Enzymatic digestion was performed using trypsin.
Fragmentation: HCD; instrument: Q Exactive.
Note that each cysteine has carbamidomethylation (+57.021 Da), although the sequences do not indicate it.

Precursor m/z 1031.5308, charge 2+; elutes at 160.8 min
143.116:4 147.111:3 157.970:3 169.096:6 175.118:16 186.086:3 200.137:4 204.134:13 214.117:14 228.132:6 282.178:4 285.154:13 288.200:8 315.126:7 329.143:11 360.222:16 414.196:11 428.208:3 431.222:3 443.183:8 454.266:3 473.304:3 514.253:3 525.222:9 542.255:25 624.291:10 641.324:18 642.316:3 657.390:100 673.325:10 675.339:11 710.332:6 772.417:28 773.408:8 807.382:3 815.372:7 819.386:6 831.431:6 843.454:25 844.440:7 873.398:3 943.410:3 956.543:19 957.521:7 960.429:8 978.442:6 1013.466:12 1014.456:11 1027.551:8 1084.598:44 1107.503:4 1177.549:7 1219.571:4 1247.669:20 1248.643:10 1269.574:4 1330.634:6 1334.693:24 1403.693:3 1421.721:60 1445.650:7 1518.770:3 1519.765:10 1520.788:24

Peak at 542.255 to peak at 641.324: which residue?
That is a gap of 99.069, so it matches valine (V) (residue mass 99.068).

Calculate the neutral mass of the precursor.
Computed: 2061.047 Da. Method: (m/z − 1.00728) × 2.

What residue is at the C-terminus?
Lysine [K].

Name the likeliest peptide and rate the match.
VNAEQVSSYGALADPSLK(+27.99)GK (prob. 0.90)

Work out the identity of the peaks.
147.111 = y1 | 204.134 = y2 | 360.222 = y3 | 473.304 = y4 | 657.390 = y6 | 772.417 = y7 | 843.454 = y8 | 956.543 = y9 | 1084.598 = y11 | 1247.669 = y12 | 1334.693 = y13 | 1421.721 = y14 | 1520.788 = y15 | 214.117 = b2 | 285.154 = b3 | 414.196 = b4 | 542.255 = b5 | 641.324 = b6 | 978.442 = b9 | 525.222 = b5-NH3 | 624.291 = b6-NH3 | 960.429 = b9-H2O | 186.086 = NA internal | 200.137 = QV-CO internal | 228.132 = QV internal | 315.126 = NAE internal | 329.143 = AEQ internal | 454.266 = PSLK(+27.99) internal

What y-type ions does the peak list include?
y1, y2, y3, y4, y6, y7, y8, y9, y11, y12, y13, y14 and y15.

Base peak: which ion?
m/z 657.390 is labelled y6, which refers to the last 6 residues (PSLKGK), charge 1+.